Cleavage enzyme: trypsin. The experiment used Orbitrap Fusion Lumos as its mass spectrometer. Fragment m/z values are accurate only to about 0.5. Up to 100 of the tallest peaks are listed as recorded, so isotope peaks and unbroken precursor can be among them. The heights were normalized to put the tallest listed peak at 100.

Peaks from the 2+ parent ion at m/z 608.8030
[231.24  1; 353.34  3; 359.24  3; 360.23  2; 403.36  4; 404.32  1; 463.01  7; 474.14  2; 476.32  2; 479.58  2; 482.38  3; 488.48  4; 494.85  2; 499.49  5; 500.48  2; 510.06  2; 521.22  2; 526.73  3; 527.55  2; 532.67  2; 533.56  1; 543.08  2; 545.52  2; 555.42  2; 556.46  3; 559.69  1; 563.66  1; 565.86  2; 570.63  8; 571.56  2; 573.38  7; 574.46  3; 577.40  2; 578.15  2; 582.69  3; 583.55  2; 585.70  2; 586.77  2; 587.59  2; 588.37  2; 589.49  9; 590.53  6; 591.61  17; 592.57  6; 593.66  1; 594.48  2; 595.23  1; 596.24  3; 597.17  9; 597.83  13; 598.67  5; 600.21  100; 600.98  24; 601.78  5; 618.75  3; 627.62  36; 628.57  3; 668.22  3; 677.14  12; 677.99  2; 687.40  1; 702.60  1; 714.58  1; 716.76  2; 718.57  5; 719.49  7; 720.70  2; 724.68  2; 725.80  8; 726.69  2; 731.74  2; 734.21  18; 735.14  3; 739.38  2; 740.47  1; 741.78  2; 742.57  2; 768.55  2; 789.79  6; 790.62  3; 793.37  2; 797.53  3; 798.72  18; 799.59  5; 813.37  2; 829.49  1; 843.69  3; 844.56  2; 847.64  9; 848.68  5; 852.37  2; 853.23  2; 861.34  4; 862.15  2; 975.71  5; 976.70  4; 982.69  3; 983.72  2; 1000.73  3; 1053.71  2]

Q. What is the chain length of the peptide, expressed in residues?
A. 10 residues long.

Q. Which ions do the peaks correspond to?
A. 403.36 y4+; 589.49 y5+; 718.57 y6+; 847.64 y7+; 975.71 y8+; 499.49 b4+; 353.34 b3-NH3+; 482.38 b4-NH3+; 797.53 b6-NH3+; 982.69 b8-NH3+; 600.21 precursor-H2O++; 404.32 y4+ isotope; 500.48 b4+ isotope; 848.68 y7+ isotope; 983.72 b8-NH3+ isotope

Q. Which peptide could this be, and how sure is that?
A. QLQEEWNAAK (confidence 0.95)

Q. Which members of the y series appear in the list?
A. y4, y5, y6, y7 and y8.

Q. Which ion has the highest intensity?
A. That peak, m/z 600.21, is precursor-H2O++: the whole peptide after loss of water.

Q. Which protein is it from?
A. Alpha-1,4 glucan phosphorylase (SELMODRAFT_164611, D8QTF4), residues 525 to 534.

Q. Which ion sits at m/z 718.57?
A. Peak at m/z 718.57, assigned y6+: the last 6 residues (EWNAAK), charge 1+.